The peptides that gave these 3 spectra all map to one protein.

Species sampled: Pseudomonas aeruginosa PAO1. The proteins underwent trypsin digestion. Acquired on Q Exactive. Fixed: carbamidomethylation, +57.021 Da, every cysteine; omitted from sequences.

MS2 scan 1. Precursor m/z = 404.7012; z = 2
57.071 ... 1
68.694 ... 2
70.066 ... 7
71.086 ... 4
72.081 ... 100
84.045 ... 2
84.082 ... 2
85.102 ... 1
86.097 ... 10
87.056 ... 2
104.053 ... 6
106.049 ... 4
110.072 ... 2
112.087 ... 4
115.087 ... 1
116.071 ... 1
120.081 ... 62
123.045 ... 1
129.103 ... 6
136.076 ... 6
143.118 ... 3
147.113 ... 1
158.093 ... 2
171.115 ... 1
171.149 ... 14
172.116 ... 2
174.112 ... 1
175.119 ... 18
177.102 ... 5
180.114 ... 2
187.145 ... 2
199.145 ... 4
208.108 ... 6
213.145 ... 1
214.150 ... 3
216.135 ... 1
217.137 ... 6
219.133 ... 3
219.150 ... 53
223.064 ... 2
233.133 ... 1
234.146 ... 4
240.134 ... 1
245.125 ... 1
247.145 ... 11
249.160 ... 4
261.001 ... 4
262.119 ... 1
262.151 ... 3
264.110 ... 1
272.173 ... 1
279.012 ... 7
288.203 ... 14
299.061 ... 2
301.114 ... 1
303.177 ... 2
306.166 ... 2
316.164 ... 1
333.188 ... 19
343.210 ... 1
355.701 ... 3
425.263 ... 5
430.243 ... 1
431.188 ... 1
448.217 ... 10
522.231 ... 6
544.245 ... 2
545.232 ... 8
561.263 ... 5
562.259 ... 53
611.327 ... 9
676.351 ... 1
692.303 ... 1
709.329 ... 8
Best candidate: VFNDASR
Confidence in the match: confident
Alternative assignments: n/a
Annotation: 175.119 y(1), 262.151 y(2), 333.188 y(3), 448.217 y(4), 562.259 y(5), 709.329 y(6), 247.145 b(2), 158.093 y(1)-NH3, 245.125 y(2)-NH3, 316.164 y(3)-NH3, 431.188 y(4)-NH3, 544.245 y(5)-H2O, 545.232 y(5)-NH3, 692.303 y(6)-NH3, 219.150 a(2), 262.119 internal-FN, 301.114 internal-NDA, 72.081 imm. V, 87.056 imm. N, 112.087 imm. R-NH3, 120.081 imm. F

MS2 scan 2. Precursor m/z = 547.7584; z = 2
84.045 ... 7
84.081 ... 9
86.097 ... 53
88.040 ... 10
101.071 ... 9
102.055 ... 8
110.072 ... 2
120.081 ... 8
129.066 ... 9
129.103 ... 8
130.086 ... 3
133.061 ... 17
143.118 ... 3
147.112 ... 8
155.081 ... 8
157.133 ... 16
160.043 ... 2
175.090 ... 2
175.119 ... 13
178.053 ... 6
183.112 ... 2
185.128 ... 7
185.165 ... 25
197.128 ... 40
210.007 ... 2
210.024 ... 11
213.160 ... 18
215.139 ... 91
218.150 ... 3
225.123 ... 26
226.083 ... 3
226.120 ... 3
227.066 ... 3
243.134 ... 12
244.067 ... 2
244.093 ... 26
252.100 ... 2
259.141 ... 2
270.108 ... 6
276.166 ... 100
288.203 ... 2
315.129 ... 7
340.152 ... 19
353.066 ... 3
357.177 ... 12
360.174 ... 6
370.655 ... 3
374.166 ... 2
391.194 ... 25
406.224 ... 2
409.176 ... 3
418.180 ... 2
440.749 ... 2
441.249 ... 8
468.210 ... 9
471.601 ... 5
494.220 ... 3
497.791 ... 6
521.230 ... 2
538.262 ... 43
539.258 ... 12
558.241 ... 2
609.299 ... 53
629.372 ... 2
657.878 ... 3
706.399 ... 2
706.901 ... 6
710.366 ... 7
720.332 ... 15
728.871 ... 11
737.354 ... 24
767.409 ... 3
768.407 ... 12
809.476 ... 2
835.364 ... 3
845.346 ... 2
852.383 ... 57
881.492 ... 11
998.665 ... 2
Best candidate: EIDQAFDTR
Confidence in the match: confident
Alternative assignments: n/a
Annotation: 175.119 y(1), 276.166 y(2), 391.194 y(3), 538.262 y(4), 609.299 y(5), 737.354 y(6), 852.383 y(7), 243.134 b(2), 259.141 y(2)-NH3, 374.166 y(3)-NH3, 521.230 y(4)-NH3, 720.332 y(6)-NH3, 360.174 y(6)-H2O++, 835.364 y(7)-NH3, 418.180 y(7)-NH3++, 225.123 b(2)-H2O, 340.152 b(3)-H2O, 468.210 b(4)-H2O, 102.055 a(1), 215.139 a(2), 244.093 internal-DQ, 315.129 internal-DQA, 357.177 internal-IDQ, 84.045 imm. E-H2O, 86.097 imm. L/I, 88.040 imm. D, 101.071 imm. Q, 120.081 imm. F

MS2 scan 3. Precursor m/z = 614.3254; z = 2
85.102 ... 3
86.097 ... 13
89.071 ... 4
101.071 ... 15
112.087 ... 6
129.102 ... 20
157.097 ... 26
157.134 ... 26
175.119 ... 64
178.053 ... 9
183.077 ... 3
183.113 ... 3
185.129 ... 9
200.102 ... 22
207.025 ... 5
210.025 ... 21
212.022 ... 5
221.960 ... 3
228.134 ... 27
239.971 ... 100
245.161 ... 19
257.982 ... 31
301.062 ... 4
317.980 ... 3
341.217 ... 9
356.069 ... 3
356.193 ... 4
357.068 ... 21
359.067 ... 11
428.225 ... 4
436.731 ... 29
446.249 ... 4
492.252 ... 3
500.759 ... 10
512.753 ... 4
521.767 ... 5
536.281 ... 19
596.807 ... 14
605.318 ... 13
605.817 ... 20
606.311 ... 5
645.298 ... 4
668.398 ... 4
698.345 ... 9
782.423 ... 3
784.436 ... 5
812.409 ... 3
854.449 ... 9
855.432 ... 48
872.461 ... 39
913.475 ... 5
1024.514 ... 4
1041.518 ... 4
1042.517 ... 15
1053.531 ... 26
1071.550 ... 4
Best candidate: GVAQPLSERDR
Confidence in the match: confident
Alternative assignments: n/a
Annotation: 175.119 y(1), 446.249 y(3), 872.461 y(7), 436.731 y(7)++, 500.759 y(8)++, 1071.550 y(9), 536.281 y(9)++, 157.097 b(2), 228.134 b(3), 356.193 b(4), 1053.531 b(10), 645.298 y(5)-NH3, 854.449 y(7)-H2O, 855.432 y(7)-NH3, 428.225 y(7)-NH3++, 492.252 y(8)-NH3++, 129.102 a(2), 605.318 prec-H2O++, 605.817 prec-NH3++, 200.102 internal-AQ, 698.345 internal-PLSERD, 86.097 imm. L/I, 101.071 imm. Q, 112.087 imm. R-NH3

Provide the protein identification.
Glutathione synthetase (gshB, Q9I697).

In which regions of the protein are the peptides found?
VFNDASR (60-66), GVAQPLSERDR (243-253), EIDQAFDTR (293-301).

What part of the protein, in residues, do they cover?
27 of the 317 residues, or 9%.